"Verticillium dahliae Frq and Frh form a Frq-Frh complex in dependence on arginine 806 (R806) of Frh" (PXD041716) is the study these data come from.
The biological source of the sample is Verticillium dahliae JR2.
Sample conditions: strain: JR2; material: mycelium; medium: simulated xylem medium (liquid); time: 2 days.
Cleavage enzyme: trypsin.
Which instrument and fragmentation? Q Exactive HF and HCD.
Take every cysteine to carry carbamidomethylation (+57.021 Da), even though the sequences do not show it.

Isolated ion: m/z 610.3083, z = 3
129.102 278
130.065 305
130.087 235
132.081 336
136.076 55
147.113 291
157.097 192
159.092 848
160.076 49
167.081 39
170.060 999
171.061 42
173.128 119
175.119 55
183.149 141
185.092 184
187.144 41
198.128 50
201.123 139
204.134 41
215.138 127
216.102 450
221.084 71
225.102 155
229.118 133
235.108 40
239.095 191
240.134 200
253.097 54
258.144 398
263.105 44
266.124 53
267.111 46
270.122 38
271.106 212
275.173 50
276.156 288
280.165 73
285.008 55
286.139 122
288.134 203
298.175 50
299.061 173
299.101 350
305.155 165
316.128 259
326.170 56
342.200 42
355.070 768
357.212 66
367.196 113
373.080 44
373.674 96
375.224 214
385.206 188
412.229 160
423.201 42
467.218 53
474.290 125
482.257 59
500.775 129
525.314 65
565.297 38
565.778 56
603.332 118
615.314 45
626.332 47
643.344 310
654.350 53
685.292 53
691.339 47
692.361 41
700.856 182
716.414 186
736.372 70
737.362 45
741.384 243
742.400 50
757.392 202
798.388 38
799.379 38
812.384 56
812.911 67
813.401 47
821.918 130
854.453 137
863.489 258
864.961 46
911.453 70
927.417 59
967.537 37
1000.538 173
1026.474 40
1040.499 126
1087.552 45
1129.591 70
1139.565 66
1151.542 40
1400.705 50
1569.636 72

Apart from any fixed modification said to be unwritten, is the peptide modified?
No, none to report.

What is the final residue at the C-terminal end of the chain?
K = lysine.

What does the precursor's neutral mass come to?
The value is 1827.903 Da, the product of (m/z − 1.00728) and 3.

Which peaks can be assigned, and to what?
[(147.113, "y_1"), (276.156, "y_2"), (375.224, "y_3"), (474.290, "y_4"), (603.332, "y_5"), (716.414, "y_6"), (863.489, "y_7"), (1000.538, "y_8"), (500.775, "y_8²⁺"), (1129.591, "y_9"), (565.297, "y_9²⁺"), (643.344, "y_11²⁺"), (1400.705, "y_12"), (700.856, "y_12²⁺"), (757.392, "y_13²⁺"), (821.918, "y_14²⁺"), (316.128, "b_2"), (129.102, "y_1-H2O"), (130.087, "y_1-NH3"), (258.144, "y_2-H2O"), (357.212, "y_3-H2O"), (812.911, "y_14-H2O²⁺"), (813.401, "y_14-NH3²⁺"), (288.134, "a_2"), (286.139, "internal LDG"), (342.200, "internal IEV"), (385.206, "internal LDGV"), (423.201, "internal GVEH"), (159.092, "imm W")]

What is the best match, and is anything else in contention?
WELDGVEHFIEVVEK (very high)

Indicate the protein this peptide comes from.
Leukotriene A(4) hydrolase (BJF96_g2708, A0A2J8CB68), residues 229 to 243.

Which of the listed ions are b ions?
b2.

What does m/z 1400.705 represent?
The ion at m/z 1400.705 is y_12, corresponding to the last 12 residues (DGVEHFIEVVEK), charge 1+.

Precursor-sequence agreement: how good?
The computed m/z is 610.3087; the error is therefore -0.7 ppm.